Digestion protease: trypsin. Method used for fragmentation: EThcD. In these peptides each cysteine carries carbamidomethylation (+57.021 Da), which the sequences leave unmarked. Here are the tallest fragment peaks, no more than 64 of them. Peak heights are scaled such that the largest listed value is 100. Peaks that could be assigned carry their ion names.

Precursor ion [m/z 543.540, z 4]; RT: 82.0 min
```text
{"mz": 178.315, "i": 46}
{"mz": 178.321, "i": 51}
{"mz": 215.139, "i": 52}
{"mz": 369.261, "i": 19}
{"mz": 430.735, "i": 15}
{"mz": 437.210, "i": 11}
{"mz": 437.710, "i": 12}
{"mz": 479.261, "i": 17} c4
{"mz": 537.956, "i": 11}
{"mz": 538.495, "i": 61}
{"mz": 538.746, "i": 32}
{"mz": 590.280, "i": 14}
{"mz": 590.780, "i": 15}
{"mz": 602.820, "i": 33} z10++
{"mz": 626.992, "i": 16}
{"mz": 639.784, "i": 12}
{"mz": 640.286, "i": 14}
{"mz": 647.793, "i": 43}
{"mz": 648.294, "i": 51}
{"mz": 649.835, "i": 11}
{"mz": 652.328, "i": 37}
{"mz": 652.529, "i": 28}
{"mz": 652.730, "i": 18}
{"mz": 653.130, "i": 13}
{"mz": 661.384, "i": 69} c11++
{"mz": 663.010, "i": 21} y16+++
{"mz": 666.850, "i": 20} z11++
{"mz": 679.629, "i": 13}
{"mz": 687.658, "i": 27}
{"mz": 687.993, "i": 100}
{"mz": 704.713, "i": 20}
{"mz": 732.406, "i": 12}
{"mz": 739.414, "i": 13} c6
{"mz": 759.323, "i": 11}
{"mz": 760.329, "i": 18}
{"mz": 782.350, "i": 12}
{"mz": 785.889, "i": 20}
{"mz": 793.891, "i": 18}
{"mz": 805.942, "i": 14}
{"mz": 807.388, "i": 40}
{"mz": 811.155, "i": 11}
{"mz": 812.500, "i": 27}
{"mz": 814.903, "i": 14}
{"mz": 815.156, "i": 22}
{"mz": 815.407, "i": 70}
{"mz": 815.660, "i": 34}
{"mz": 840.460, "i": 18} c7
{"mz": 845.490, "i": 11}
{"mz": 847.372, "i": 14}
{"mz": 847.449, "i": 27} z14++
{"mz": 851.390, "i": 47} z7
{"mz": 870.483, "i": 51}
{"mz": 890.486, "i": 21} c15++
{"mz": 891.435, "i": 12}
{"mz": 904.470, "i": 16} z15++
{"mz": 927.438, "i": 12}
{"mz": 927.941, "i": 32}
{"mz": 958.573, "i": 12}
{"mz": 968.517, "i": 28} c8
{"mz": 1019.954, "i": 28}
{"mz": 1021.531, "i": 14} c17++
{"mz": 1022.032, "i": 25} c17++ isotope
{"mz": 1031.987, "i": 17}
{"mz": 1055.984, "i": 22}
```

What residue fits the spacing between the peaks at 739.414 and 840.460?
A gap of 101.046 fits threonine (T), residue mass 101.048.

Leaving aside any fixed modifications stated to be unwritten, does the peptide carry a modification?
None.

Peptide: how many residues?
18 amino acid residues.

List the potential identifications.
- IAYNLFTQKPKEELSDFK: 99%

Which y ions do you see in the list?
y16.

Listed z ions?
z7, z10, z11, z14 and z15.